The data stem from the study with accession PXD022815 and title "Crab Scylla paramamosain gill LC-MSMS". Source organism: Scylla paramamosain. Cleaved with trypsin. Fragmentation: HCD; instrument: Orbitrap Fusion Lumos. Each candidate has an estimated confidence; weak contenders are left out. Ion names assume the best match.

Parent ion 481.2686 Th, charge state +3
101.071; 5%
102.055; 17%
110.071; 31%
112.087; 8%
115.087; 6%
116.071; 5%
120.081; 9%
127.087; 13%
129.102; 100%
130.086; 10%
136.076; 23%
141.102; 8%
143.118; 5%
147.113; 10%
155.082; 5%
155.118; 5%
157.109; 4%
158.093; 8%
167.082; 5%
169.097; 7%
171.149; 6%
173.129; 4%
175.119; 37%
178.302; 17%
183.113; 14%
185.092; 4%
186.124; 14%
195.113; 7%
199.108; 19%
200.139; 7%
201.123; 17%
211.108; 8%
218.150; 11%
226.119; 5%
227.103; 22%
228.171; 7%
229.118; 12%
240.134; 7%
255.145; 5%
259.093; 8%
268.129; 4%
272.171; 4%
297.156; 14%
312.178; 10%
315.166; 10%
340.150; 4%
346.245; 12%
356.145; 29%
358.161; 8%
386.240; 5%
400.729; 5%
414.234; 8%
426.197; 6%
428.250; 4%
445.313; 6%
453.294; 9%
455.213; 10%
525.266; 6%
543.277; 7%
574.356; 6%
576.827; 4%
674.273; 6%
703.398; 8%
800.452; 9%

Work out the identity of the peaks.
ion	m/z
y1 +K	147.113
y2 +A	218.150
y3 +K	346.245
y4 +V	445.313
y5 +E	574.356
y6 +E	703.398
y7 +P	800.452
y7²⁺	400.729
b2 +GK	186.124
b3 +E	315.166
b4 +V	414.234
b5 +E	543.277
y1-H2O	129.102
y1-NH3	130.086
y2-H2O	200.139
y2-NH3	201.123
b2-NH3	169.097
b3-H2O	297.156
b4-NH3²⁺	199.108
b5-H2O	525.266
a4	386.240
internal EVE-H2O	340.150
internal PEE	356.145
internal EVE	358.161
internal EVKA	428.250
internal EVPE	455.213
imm. E	102.055

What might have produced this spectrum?
GKEVEVPEEVKAK
ID confidence: confident

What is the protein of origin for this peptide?
Uncharacterized protein (O3P69_009245, A0AAW0T9M1), residues 51 to 63.

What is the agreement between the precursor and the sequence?
The m/z should be 481.2681 in theory, so the error is +1.1 ppm.